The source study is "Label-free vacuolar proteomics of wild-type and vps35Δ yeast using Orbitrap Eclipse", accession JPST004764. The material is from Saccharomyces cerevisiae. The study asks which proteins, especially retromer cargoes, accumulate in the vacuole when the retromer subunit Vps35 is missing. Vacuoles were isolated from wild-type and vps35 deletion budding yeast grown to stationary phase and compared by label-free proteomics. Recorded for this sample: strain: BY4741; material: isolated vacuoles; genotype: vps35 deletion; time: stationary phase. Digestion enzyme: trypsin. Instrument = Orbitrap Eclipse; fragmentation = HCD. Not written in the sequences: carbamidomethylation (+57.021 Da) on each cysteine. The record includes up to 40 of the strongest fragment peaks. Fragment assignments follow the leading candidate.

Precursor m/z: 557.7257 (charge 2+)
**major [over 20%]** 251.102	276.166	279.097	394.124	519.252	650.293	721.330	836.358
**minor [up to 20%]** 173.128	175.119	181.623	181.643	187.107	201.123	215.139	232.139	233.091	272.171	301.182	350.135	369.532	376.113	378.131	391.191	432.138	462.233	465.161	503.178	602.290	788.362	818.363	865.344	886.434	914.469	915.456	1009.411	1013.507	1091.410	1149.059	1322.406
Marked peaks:
175.119  y1 +R
276.166  y2 +T
391.191  y3 +D
462.233  y4 +A
519.252  y5 +G
650.293  y6 +M
721.330  y7 +A
836.358  y8 +D
279.097  b2 +DY
394.124  b3 +D
465.161  b4 +A
376.113  b3-H2O
251.102  a2
350.135  int YDA
Match: DYDAMGADTR
Est. probability: 99%
Not ruled out: none
Modifications: none | Cleavages seen: 8 of 9 | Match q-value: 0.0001 | Observed mass: 1113.437 Da | Residues whose order the peaks leave open: D1-Y2